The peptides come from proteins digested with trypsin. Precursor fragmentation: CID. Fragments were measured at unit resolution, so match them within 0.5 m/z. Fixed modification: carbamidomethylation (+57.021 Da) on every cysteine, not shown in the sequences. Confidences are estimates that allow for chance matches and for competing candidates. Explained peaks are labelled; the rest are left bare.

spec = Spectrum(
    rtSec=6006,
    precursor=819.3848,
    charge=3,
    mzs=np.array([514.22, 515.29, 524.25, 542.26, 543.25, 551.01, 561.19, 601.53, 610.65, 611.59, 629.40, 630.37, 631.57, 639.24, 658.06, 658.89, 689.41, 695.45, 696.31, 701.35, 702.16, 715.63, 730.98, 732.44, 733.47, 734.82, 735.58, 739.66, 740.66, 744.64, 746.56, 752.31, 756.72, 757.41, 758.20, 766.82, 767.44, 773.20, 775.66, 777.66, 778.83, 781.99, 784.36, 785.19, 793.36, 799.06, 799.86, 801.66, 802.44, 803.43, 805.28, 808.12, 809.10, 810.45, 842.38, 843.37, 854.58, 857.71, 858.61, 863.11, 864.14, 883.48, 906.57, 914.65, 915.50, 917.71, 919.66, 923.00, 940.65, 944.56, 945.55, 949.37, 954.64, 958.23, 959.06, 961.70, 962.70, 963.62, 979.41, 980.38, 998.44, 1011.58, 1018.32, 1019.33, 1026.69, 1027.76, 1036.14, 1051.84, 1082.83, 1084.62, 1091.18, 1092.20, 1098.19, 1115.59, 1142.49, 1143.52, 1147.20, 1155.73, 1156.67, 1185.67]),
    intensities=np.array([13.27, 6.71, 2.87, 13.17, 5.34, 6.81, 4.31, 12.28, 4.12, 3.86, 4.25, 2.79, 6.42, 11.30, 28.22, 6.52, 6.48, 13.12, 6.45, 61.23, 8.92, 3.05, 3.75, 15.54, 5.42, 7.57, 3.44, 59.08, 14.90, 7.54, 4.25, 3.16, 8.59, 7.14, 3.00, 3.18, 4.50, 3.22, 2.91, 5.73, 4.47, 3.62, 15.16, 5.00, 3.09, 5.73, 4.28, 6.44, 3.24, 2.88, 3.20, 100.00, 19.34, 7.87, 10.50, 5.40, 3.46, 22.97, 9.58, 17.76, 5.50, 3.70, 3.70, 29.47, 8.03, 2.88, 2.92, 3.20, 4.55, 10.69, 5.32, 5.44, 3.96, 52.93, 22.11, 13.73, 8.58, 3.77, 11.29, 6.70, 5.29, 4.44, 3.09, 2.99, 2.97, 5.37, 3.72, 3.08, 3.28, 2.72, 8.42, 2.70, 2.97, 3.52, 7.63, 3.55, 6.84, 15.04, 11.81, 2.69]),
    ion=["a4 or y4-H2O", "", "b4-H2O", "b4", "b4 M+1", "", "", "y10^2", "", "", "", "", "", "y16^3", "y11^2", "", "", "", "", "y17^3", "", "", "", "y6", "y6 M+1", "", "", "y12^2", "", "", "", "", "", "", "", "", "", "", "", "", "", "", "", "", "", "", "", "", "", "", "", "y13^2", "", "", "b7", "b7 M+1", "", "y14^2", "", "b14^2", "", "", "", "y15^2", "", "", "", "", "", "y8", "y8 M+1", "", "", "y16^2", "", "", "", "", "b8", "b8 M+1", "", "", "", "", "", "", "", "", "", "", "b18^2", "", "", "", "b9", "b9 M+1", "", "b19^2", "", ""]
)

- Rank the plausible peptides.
  [-17.0265]-QEDWSNVHYLTRPDLSQQEK (0.99)

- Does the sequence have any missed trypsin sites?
  No, none.

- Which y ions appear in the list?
  y6, y8, y10, y11, y12, y13, y14, y15, y16 and y17.

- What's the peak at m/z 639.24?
  m/z 639.24, ion y16^3, the last 16 residues (SNVHYLTRPDLSQQEK), charge 3+.

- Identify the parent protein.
  ATP synthase subunit b (A0A8W8J0D1), residues 72 to 91 (not unique: other genes encoding it, 5).